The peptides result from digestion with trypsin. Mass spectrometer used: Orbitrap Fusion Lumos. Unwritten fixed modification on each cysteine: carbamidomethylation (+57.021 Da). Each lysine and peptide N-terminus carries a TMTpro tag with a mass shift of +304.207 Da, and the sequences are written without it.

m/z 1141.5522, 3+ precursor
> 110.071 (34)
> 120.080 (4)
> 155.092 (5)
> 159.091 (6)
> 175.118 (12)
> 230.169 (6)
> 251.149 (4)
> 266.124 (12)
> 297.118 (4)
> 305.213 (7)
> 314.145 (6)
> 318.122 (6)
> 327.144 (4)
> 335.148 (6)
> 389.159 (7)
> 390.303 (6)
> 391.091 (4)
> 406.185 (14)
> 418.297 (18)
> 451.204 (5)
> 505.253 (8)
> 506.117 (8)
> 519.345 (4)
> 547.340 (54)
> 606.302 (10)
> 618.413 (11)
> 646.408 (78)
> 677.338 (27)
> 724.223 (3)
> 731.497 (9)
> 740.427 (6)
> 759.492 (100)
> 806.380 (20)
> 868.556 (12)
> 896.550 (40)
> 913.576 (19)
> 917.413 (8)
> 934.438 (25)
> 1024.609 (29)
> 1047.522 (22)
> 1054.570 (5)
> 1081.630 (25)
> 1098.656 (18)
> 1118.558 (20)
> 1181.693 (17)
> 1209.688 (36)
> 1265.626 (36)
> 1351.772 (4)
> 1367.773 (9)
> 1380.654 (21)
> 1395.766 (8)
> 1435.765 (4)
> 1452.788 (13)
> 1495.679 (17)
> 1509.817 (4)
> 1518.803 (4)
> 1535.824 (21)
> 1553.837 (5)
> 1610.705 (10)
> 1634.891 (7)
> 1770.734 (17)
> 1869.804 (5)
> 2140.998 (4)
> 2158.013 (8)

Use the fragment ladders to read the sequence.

Precursor m/z = 1141.5522, charge = 3+, neutral mass = 3421.635 Da.

y series from the C-terminal end, starting value H2O + H+ (19.018):
y1 175.118: +156.100 = R
y2 335.148: +160.030 = C(+57.02)
y3 406.185: +71.037 = A
y4 505.253: +99.068 = V
y5 606.302: +101.049 = T
y6 677.338: +71.036 = A
y7 806.380: +129.042 = E
y8 934.438: +128.058 = Q
y9 1047.522: +113.084 = L/I
y10 1118.558: +71.036 = A
y11 1265.626: +147.068 = F
y12 1380.654: +115.028 = D
y13 1495.679: +115.025 = D
y14 1610.705: +115.026 = D
y15 1770.734: +160.029 = C(+57.02)
y16 1869.804: +99.070 = V
Intact peptide (MH+) less the final y ion: 1552.84 = unidentified residues

From the N-terminus, the b series, with one proton (1.007) as its origin:
b1 418.297: +417.290 = L/I with the terminal +304.21
b2 547.340: +129.043 = E
b3 646.408: +99.068 = V
b4 759.492: +113.084 = L/I
b5 896.550: +137.058 = H
b6 1024.609: +128.059 = Q
b7 1081.630: +57.021 = G
b8 1209.688: +128.058 = Q
b9 1395.766: +186.078 = W
b10 1452.788: +57.022 = G
b11 1553.837: +101.049 = T
b ion 2158.013: +604.176 = unidentified residues

LEVLHQGQWGTVCDDDFALQEATVACR is the matched peptide, and its calculated mass is 3421.636 Da. The steps do not tell L from I, so the letters chosen there are not shown by the ladders.

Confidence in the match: 99%
Annotation: 175.12 -> y1 | 335.15 -> y2 | 406.19 -> y3 | 505.25 -> y4 | 606.30 -> y5 | 677.34 -> y6 | 806.38 -> y7 | 934.44 -> y8 | 1047.52 -> y9 | 1118.56 -> y10 | 1265.63 -> y11 | 1380.65 -> y12 | 1495.68 -> y13 | 1610.71 -> y14 | 1770.73 -> y15 | 1869.80 -> y16 | 418.30 -> b1 | 547.34 -> b2 | 646.41 -> b3 | 759.49 -> b4 | 896.55 -> b5 | 1024.61 -> b6 | 1081.63 -> b7 | 1209.69 -> b8 | 1395.77 -> b9 | 1452.79 -> b10 | 1553.84 -> b11 | 2158.01 -> b16 | 318.12 -> y2-17 | 389.16 -> y3-17 | 917.41 -> y8-17 | 1435.77 -> b10-17 | 1535.82 -> b11-18 | 1634.89 -> b12-18 | 2141.00 -> b16-17 | 390.30 -> a1 | 519.35 -> a2 | 618.41 -> a3 | 731.50 -> a4 | 868.56 -> a5 | 1181.69 -> a8 | 1367.77 -> a9 | 251.15 -> internal-LH | 266.12 -> internal-HQ | 314.15 -> internal-QGQ | 391.09 -> internal-CDD | 451.20 -> internal-HQGQ | 506.12 -> internal-CDDD | 110.07 -> immonium H | 120.08 -> immonium F | 159.09 -> immonium W | 305.21 -> cleaved tag